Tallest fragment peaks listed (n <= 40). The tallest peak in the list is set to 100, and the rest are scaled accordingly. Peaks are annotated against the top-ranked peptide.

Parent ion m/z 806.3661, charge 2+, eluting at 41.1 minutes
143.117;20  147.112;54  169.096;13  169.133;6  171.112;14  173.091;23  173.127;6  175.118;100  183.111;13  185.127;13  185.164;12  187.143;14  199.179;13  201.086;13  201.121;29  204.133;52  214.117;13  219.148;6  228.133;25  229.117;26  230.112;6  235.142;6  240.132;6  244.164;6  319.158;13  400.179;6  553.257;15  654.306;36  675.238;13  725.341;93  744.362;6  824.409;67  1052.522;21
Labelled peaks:
147.112,y1 +K
204.133,y2 +G
319.158,y3 +D
553.257,y5 +SF
654.306,y6 +T
725.341,y7 +A
824.409,y8 +V
1052.522,y10 +DL
229.117,b2 +ID
400.179,b4 +GN
675.238,b6 +C[Carbamidomethyl]D
201.121,a2
143.117,int. VA-CO
171.112,int. VA
173.091,int. AT
Leading candidate: IDGNC[Carbamidomethyl]DLVATSFDGK (99%)
Formula: C67H106N18O26S | Bond coverage: 11 of 14 | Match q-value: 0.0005 | Measured neutral mass: 1610.718 Da | Residues the ladder does not order: I1-D2, G3-N4, S11-F12

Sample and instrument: The protease used was trypsin. Spectrometer: Q Exactive HF.